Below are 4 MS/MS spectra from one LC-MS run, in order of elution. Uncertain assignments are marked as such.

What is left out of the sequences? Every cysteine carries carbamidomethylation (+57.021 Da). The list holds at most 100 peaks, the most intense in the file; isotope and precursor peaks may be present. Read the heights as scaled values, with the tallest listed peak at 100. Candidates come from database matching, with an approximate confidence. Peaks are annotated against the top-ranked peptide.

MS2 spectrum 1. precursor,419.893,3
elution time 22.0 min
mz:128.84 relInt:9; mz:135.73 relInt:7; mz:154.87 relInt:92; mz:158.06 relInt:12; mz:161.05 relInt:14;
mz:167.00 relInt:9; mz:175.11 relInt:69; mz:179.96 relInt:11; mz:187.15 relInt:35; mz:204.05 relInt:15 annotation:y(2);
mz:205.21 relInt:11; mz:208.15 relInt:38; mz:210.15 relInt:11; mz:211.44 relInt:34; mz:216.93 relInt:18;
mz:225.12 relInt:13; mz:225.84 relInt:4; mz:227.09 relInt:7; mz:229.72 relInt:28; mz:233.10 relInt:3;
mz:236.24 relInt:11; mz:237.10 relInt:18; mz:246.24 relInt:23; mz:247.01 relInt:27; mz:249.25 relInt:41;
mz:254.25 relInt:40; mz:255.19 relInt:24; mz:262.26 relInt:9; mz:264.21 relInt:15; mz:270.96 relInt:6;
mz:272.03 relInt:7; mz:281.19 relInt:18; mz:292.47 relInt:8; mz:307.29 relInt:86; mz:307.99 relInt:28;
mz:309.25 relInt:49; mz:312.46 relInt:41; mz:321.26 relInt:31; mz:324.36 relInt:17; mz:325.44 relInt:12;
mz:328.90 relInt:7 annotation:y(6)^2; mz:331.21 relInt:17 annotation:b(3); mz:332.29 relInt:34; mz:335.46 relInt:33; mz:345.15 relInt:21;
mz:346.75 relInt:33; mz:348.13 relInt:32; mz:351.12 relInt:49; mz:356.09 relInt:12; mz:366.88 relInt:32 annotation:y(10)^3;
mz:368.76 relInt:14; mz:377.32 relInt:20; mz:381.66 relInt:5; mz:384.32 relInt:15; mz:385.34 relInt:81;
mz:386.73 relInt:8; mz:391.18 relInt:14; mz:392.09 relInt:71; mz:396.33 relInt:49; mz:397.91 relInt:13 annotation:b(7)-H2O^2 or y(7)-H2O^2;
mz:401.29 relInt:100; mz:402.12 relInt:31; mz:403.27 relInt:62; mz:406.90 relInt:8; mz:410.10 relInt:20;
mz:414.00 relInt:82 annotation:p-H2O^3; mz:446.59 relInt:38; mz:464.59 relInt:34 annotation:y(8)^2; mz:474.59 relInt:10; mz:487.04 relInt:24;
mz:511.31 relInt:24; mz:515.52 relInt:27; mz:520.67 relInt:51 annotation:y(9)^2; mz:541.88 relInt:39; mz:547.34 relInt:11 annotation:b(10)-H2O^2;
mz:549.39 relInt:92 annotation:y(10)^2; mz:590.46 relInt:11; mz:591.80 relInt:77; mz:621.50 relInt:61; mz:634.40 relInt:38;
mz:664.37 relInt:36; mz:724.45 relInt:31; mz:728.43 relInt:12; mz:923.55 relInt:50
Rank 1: CGIDRPIEIGK (confidence 30%) or GLGGETVVIPCR (confidence 10%) or anything else (confidence 60%)
Another sequence also explains some of the peaks.

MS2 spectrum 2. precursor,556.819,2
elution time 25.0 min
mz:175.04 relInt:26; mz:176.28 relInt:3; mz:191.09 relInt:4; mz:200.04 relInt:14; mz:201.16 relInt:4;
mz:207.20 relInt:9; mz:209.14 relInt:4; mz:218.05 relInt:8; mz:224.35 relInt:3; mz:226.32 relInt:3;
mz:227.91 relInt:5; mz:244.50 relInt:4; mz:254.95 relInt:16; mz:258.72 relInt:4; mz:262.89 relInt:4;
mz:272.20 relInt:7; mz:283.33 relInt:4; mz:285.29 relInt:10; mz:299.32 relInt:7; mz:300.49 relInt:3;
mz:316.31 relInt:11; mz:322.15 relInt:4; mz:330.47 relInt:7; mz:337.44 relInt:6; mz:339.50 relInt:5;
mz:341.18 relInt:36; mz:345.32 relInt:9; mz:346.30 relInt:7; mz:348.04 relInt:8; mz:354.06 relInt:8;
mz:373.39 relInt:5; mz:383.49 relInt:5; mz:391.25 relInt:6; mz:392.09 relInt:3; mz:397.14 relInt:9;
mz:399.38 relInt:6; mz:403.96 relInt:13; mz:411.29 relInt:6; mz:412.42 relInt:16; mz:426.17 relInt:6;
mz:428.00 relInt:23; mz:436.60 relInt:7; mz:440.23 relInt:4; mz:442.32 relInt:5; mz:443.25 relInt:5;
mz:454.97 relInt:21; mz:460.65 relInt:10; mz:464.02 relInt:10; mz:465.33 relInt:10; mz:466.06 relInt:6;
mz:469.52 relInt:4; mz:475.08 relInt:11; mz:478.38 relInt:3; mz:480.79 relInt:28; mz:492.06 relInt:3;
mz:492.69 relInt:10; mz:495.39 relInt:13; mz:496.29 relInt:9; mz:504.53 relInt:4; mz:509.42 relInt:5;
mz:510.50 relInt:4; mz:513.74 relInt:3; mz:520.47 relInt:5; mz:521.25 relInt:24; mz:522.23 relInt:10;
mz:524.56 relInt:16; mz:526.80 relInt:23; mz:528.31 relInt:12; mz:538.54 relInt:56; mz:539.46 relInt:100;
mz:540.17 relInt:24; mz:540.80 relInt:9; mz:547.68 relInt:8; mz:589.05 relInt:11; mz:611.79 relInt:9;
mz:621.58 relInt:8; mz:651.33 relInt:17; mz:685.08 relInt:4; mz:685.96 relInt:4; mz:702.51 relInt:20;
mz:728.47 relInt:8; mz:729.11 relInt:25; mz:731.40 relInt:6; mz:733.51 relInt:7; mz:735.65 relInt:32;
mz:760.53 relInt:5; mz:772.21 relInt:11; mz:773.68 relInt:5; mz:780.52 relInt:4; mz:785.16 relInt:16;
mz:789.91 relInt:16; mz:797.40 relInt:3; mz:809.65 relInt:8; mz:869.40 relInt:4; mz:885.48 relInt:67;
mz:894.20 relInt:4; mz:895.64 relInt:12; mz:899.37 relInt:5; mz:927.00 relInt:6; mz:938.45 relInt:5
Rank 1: no confident match

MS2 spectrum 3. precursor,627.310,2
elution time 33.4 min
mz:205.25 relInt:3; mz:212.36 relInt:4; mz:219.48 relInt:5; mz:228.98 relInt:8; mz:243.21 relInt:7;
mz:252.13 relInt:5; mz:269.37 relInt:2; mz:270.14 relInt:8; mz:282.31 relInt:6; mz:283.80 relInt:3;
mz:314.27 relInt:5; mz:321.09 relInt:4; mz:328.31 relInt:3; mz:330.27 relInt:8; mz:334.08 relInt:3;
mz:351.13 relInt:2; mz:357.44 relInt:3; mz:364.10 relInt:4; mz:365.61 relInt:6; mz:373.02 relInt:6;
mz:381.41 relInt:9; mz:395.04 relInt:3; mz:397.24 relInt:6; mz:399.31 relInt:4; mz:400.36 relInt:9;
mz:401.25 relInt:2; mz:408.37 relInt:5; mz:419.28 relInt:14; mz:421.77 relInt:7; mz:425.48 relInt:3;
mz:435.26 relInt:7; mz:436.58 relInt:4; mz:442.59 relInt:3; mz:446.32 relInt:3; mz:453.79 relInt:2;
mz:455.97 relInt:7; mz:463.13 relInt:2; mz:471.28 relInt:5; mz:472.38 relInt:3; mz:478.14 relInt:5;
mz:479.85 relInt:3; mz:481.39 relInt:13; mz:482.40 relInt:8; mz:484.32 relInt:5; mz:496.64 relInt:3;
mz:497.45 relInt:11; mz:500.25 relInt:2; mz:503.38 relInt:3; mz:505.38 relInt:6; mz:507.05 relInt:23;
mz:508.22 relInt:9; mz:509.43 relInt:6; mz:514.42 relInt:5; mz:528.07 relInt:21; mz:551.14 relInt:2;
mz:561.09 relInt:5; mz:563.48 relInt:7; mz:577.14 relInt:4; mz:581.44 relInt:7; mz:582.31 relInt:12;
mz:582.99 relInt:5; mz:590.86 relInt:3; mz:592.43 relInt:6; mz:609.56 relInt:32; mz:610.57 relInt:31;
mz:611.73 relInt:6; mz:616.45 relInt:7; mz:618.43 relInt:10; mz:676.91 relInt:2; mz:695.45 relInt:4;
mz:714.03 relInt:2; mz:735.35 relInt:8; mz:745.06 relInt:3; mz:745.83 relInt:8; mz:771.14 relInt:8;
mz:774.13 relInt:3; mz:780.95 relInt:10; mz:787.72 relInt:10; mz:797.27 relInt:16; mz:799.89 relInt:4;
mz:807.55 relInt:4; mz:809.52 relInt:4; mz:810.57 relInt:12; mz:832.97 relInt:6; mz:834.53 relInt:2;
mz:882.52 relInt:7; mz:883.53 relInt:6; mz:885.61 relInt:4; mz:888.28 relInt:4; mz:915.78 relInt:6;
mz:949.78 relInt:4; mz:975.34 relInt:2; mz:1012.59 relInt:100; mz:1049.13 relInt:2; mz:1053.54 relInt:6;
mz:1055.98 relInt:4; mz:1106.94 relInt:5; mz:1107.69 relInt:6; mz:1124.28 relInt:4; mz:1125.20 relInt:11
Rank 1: no confident match

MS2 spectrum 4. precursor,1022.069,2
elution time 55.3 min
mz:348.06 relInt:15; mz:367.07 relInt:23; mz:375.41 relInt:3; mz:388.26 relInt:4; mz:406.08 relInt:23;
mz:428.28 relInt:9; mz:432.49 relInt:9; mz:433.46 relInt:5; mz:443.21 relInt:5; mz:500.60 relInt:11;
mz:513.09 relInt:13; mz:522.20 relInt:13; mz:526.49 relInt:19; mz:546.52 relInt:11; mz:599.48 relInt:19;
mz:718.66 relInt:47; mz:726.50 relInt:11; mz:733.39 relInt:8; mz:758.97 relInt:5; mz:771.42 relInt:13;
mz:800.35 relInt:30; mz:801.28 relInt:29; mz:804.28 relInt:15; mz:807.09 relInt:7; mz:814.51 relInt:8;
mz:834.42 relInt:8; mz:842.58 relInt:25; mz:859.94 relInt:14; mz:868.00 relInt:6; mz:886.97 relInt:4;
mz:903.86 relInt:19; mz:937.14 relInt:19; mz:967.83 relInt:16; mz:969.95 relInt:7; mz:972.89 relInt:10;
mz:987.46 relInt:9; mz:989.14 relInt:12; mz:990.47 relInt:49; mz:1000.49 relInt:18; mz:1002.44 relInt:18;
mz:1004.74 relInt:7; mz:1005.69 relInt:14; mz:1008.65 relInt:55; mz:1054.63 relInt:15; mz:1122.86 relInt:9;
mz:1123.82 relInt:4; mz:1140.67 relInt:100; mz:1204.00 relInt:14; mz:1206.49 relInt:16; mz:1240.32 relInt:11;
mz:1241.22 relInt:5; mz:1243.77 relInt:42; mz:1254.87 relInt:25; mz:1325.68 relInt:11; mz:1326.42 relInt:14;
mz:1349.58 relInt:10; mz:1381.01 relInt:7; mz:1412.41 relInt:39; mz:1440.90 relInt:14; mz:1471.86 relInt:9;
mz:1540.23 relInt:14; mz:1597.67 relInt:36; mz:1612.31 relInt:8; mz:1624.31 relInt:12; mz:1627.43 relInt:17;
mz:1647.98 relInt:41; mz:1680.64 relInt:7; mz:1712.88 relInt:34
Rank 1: unidentified

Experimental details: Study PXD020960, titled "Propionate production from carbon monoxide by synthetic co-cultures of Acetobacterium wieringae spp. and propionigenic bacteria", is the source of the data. Organisms in this study: Acetobacterium wieringae and Anaerotignum neopropionicum DSM 3847. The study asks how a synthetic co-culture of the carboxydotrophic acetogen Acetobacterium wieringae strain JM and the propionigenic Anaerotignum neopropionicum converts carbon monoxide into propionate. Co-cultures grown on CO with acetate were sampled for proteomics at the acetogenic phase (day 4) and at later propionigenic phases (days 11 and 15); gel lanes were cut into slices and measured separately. Sample details: strain: Acetobacterium wieringae strain JM + Anaerotignum neopropionicum DSM 3847; material: cell pellet; treatment: carbon monoxide with 20 mM acetate; medium: basal medium with 1 mM formate, 0.1 g/L yeast extract, 20 mM acetate, CO/N2/CO2 (50:30:20) headspace; time: day 15; extract: SDS lysate, in-gel trypsin digest; fraction: gel slice 2. Peptides were produced with trypsin as the protease. Acquisition details: instrument LTQ Orbitrap, fragmentation CID. MS2 resolution: low (0.5 m/z tolerance).